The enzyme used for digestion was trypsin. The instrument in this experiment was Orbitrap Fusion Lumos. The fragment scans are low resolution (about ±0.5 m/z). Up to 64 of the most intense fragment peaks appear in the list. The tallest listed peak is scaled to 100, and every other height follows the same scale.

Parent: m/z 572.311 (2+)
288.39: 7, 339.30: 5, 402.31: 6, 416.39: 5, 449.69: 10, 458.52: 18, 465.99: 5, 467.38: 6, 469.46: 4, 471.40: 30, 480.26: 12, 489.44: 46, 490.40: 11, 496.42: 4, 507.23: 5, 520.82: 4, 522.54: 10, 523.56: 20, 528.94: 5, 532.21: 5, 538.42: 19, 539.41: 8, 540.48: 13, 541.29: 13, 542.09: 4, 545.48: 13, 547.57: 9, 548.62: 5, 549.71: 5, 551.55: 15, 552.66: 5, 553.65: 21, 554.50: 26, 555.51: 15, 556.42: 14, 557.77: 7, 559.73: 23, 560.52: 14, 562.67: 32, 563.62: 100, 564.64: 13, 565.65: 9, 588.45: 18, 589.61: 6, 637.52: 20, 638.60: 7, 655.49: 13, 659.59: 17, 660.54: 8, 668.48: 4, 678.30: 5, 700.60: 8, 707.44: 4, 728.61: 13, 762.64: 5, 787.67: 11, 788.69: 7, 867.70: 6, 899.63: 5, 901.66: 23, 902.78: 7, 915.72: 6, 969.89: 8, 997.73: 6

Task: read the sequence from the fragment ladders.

The neutral mass is 1142.607 Da for the 2+ precursor at m/z 572.311.

The y-ion series, read from the C-terminus, with a start of 19.018 (water plus a proton):
y2 288.39: +269.37 = a gap consistent with L/I + R
y3 402.31: +113.92 = N
y4 489.44: +87.13 = S
y5 588.45: +99.01 = V
y6 659.59: +71.14 = A
y7 787.67: +128.08 = K/Q
y8 915.72: +128.05 = K/Q
Spacing between the final y ion and MH+: 227.89 = a gap consistent with D + L/I, or E + V, or M + P, or N + N

Result: (227.89 Da)(K/Q)(K/Q)AVSN(269.37 Da), incomplete where a mass is shown.

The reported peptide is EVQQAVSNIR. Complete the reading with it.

Gap 227.89 -> EV (228.111)
Gap 269.37 -> IR (269.185)
The whole peptide comes to 1142.604 Da, against 1142.607 measured.

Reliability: 0.99
Explained peaks: 563.62 is parent-H2O 2+; 489.44 is y4; 471.40 is y4-H2O; 637.52 is b6-H2O; 538.42 is b5-H2O; 588.45 is y5; 458.52 is y8 2+; 659.59 is y6; 655.49 is b6; 787.67 is y7; 490.40 is y4 isotope; 660.54 is y6 isotope; 288.39 is y2; 638.60 is b6-H2O isotope; 788.69 is y7 isotope; 997.73 is y9-NH3; 467.38 is b4-H2O; 915.72 is y8; 402.31 is y3; 589.61 is y5 isotope; 339.30 is b3-H2O